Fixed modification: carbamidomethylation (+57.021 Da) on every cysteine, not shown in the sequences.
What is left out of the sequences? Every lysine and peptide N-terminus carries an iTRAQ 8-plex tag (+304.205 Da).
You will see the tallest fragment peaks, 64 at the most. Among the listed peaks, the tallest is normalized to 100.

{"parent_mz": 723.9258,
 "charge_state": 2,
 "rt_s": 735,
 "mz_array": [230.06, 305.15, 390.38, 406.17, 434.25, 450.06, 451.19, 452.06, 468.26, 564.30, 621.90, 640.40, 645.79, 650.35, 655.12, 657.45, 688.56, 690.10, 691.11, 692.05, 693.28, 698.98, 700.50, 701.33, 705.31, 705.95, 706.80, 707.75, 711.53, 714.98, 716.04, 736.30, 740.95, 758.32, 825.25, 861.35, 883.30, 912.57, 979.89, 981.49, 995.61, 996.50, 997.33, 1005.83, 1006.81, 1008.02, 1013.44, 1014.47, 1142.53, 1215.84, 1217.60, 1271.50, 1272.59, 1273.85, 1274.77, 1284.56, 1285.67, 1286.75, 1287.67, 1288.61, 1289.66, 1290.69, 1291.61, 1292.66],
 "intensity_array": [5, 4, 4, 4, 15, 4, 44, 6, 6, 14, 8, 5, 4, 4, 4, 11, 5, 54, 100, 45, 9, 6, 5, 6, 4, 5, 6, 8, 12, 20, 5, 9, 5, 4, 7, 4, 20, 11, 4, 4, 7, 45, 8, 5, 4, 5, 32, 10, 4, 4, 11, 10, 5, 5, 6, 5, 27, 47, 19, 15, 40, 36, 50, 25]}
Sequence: ETSNFIK
P(correct): 0.99
Modifications: only the fixed ones; Protein: Elongation factor 1-alpha (TEF1, P02994); Residues: 171-177; Neutral mass: 1445.837 Da; Stretches of unproven order: S3-N4
Peaks accounted for:
| m/z | ion |
|---|---|
| 451.19 | y1 +K |
| 564.30 | y2 +I |
| 711.53 | y3 +F |
| 912.57 | y5 +SN |
| 1013.44 | y6 +T |
| 434.25 | b1 +E |
| 736.30 | b4 +TSN |
| 883.30 | b5 +F |
| 996.50 | b6 +I |
| 995.61 | y6-H2O |
| 406.17 | a1 |
| 714.98 | precursor-H2O 2+ |
| 452.06 | y1 iso1 |
| 997.33 | b6 iso1 |
| 1014.47 | y6 iso1 |

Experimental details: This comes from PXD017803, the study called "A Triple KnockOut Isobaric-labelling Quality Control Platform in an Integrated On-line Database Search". The sample originates from Saccharomyces cerevisiae. Digestion enzyme: trypsin. These are CID spectra. Fragment m/z values are accurate only to about 0.5.